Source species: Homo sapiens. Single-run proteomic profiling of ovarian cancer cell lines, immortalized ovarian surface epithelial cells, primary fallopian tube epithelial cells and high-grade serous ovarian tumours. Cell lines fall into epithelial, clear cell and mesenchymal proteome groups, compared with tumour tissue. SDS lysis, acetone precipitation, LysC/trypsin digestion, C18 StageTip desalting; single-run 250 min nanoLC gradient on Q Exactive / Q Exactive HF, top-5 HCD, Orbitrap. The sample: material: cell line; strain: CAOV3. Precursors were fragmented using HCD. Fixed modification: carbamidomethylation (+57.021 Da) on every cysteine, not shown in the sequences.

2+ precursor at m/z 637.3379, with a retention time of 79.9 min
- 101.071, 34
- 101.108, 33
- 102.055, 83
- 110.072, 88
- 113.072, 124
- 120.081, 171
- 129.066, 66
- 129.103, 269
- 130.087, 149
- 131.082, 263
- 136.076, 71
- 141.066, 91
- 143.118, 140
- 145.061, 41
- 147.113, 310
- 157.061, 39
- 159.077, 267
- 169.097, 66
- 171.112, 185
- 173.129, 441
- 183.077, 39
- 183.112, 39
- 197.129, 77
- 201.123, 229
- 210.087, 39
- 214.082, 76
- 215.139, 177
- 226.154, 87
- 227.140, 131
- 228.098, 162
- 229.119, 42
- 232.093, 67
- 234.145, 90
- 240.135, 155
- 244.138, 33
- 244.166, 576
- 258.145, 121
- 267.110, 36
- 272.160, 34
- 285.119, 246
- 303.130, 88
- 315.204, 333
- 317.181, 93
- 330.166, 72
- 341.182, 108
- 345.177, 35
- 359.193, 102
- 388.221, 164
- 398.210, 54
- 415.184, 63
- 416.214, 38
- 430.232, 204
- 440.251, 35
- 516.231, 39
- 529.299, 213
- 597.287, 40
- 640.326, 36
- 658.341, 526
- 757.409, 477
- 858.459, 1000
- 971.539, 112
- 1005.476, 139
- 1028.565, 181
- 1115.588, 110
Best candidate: ASSGLTVEVDAPK (near certain, 99%)
Mods: none
Calculated monoisotopic mass: 1272.6561 Da
Precursor mass error: +4.0 ppm
Matched intensity: 86%
Backbone bonds with an ion: 11 of 12
Precursor neutral mass: 1272.661 Da
Stretches of unproven order: A1-S2
Annotation: y1 147.11; y2 244.17; y3 315.20; y4 430.23; y5 529.30; y6 658.34; y7 757.41; y8 858.46; y9 971.54; y10 1028.57; y11 1115.59; b2 159.08; b4 303.13; b5 416.21; y1-H2O 129.10; y1-NH3 130.09; y2-H2O 226.15; y2-NH3 227.14; y6-H2O 640.33; b2-H2O 141.07; b3-H2O 228.10; b4-H2O 285.12; a2 131.08; a5 388.22; int. GL-CO 143.12; int. SG 145.06; int. AP 169.10; int. GL 171.11; int. TV-CO 173.13; int. TV-H2O 183.11; int. LT-H2O 197.13; int. TV 201.12; int. SSG-H2O 214.08; int. LT 215.14; int. VE 229.12; int. SSG 232.09; int. SGL-H2O 240.14; int. SGL 258.15; int. GLT 272.16; int. TVE 330.17; int. SSGL 345.18; int. SGLT 359.19; int. EVDA 415.18; immonium K 101.11; immonium E 102.06